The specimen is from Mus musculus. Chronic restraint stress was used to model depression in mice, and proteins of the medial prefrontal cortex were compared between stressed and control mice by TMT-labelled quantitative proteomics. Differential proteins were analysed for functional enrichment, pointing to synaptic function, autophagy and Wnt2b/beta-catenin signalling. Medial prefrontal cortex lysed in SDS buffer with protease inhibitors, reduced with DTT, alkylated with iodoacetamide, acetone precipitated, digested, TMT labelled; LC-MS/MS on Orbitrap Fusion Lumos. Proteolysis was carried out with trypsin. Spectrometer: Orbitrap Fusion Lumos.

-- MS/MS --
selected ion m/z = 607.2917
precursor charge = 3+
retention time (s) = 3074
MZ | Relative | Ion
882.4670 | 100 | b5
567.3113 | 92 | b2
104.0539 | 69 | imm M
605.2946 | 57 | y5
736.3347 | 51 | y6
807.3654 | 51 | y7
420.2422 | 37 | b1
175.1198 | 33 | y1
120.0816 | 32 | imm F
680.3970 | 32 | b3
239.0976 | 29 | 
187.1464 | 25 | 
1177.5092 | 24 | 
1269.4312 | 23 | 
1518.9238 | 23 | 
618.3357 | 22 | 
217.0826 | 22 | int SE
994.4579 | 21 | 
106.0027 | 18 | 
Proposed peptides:
* [TMTpro]-DFLSDMAMSEVDR	99%
Precursor mass error: +4.4 ppm | Explained intensity: 76% | Bonds covered: 8 of 12 | Precursor neutral mass: 1818.853 Da